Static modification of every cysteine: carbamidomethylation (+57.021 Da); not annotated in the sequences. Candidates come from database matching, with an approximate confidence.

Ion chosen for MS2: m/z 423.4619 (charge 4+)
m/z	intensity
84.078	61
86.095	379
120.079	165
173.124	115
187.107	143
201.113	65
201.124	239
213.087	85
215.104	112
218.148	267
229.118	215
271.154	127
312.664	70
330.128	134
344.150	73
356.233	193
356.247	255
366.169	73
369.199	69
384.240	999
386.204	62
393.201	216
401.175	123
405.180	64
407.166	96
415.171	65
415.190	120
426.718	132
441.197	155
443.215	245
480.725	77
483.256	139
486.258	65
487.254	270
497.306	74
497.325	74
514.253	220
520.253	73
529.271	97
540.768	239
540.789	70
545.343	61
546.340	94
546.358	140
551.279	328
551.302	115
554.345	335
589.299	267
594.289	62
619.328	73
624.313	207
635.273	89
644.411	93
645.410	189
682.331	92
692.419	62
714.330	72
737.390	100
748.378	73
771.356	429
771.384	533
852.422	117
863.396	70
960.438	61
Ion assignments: 218.148: y2 +AK, 487.254: y5 +GPD, 624.313: y6 +H, 312.664: y6^2+, 737.390: y7 +I, 369.199: y7^2+, 852.422: y8 +D, 426.718: y8^2+, 483.256: y9^2+ +I, 540.768: y10^2+ +D, 589.299: y11^2+ +P, 393.201: y11^3+, 682.331: y13^2+ +DA, 229.118: b2 +ID, 443.215: b4 +VD, 514.253: b5 +A, 201.124: a2, 486.258: a5, 330.128: internal DVD, 407.166: internal HGPD, 441.197: internal PDID, 86.095: immonium L/I
Proposed peptide: IDVDAPDIDIHGPDAK
Estimated probability: 0.99
Mods: none
Precursor mass error: -1.5 ppm
Explained intensity: 39%
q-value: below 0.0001
Precursor neutral mass: 1689.818 Da

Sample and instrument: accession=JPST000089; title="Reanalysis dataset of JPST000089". The sample originates from Homo sapiens. Experimental condition: strain: TIG-120; material: dermal fibroblast cells. Peptides were generated by digestion with trypsin. Acquired on TripleTOF 5600.